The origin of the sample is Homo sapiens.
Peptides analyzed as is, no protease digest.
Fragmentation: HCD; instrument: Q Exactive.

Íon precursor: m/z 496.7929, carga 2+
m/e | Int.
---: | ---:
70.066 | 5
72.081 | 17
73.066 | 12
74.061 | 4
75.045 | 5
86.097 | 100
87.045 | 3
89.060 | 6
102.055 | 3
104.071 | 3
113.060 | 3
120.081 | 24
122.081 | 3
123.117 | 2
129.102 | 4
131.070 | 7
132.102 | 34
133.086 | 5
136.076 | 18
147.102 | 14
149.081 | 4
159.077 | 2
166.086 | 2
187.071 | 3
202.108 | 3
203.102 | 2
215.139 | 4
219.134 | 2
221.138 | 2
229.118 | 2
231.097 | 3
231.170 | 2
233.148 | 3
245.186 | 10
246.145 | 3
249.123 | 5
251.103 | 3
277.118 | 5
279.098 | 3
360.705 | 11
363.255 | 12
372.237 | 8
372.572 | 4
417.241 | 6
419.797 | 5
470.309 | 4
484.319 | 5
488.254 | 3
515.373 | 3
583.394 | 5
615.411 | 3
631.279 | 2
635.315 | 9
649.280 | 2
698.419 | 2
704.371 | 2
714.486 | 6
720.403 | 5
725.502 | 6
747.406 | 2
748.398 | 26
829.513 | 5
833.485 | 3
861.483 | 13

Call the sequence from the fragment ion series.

Precursor m/z = 496.7929, charge = 2+, neutral mass = 991.571 Da.

Series: y; read from: C-terminus; start: water plus a proton (19.018):
y1 132.102: +113.084 = L/I
y2 245.186: +113.084 = L/I
y ion 714.486: +469.300 = a stretch of undetermined residues
y ion 829.513: +115.027 = D
Last y ion to MH+: 163.07 = Y

We read the b series from the N-terminus, starting from a proton (1.007):
b2 279.098: +278.091 = a gap that could be D + Y, or F + M, or M + M(+15.99)
b ion 635.315: +356.217 = a stretch of undetermined residues
b ion 748.398: +113.083 = L/I
b ion 861.483: +113.085 = L/I
Between the last b ion and the whole peptide (MH+ - H2O): 113.08 = L/I

That gives YD(356.217 Da)LLL; these steps do not settle the rest. L = Leu or Ile.

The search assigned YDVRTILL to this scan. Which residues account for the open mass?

356.217 Da is VRT, whose residues add up to 356.217.
Whole peptide: calculated 991.570 Da, measured 991.571.

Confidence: 99%
Ion assignments: 72.081 (Imm-V), 74.061 (Imm-T), 86.097 (Imm-L/I), 132.102 (y1), 136.076 (Imm-Y), 215.139 (internal TI), 245.186 (y2), 251.103 (a2), 279.098 (b2), 470.309 (internal VRTI), 635.315 (b5), 714.486 (y6), 720.403 (a6), 748.398 (b6), 829.513 (y7), 833.485 (a7), 861.483 (b7)